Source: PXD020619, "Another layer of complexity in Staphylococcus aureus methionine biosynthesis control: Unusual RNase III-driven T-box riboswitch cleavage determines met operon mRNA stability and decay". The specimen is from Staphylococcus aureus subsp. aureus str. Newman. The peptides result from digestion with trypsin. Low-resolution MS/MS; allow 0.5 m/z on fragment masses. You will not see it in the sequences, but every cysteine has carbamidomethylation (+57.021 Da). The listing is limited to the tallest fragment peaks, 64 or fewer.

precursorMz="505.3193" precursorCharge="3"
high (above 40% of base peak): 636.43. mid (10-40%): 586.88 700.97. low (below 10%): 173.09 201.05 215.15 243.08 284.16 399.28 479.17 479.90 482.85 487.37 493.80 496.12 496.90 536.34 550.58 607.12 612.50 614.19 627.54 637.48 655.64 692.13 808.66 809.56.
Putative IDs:
#1 IEVTIPLK[+8.0142]NVTLR[+10.0083], probability 0.99
Modifications: a heavy SILAC label on K8 and a heavy SILAC label on R13 | Cleavages seen: 5 of 12 | Stretches of unproven order: P6-R13
Ions assigned:
215.15	a2+
243.08	b2+
479.90	y8++
536.34	y9++
586.88	y10++
627.54	y11-H2O++
636.43	y11++
692.13	y12-H2O++
700.97	y12++